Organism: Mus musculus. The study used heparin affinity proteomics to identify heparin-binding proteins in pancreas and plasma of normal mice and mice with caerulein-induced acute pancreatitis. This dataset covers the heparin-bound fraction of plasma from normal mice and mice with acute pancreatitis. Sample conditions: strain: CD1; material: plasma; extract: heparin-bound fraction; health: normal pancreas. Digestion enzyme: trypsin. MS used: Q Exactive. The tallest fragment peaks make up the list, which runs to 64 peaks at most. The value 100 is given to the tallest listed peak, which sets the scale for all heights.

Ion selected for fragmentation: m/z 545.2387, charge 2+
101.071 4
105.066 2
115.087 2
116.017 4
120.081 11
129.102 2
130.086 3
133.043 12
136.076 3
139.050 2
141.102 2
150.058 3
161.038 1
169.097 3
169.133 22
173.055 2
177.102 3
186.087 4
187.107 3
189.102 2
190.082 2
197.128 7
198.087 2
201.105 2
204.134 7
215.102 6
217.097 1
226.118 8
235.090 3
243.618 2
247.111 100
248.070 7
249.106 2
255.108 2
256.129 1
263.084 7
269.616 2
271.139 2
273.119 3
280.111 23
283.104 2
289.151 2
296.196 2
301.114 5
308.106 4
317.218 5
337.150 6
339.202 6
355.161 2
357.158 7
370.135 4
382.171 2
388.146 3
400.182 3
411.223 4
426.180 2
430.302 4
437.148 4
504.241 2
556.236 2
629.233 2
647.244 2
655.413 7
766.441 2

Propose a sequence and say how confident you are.
VDGQSC(cam)PVPM
Confidence: 0.99

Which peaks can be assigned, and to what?
  247.111 y(2)
  133.043 imm(C(cam))
  357.158 internal C(cam)PV
  215.102 b(2)
  301.114 internal DGQ
  101.071 imm(Q)
  400.182 b(4)
  150.058 y(1)
  388.146 internal DGQS
  273.119 internal GQS
  187.107 a(2)
  647.244 b(6)
  629.233 b(6)-H2O
  382.171 b(4)-H2O
  255.108 internal GQS-H2O

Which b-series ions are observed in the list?
b2, b4 and b6.

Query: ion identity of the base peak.
The peak at m/z 247.111 is assigned to y(2), which represents the last 2 residues (PM), charge 1+.

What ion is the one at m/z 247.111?
m/z: 247.111 | Ion: y(2) | Description: the last 2 residues (PM), charge 1+